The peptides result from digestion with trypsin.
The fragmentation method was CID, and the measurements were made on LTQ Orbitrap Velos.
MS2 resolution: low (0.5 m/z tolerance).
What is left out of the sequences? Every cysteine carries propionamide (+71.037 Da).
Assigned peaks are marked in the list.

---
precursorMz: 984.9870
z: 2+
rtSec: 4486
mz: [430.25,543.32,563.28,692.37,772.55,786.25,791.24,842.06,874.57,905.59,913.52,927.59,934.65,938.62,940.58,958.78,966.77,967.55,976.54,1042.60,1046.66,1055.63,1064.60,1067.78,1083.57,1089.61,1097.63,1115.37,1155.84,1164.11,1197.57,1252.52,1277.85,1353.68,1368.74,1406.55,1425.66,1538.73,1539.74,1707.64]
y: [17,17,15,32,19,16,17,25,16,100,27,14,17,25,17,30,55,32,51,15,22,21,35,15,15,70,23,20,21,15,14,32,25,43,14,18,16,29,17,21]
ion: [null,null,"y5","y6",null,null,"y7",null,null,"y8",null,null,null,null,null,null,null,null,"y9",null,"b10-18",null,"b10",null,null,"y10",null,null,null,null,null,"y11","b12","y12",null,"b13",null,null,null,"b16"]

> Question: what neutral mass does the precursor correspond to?
1967.959 Da, from (m/z − 1.00728) × 2.

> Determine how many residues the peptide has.
Residue count: 18.

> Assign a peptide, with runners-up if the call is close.
NVASMITYLANVEEATSR (99%)

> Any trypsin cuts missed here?
No, none.

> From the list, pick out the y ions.
y5, y6, y7, y8, y9, y10, y11 and y12.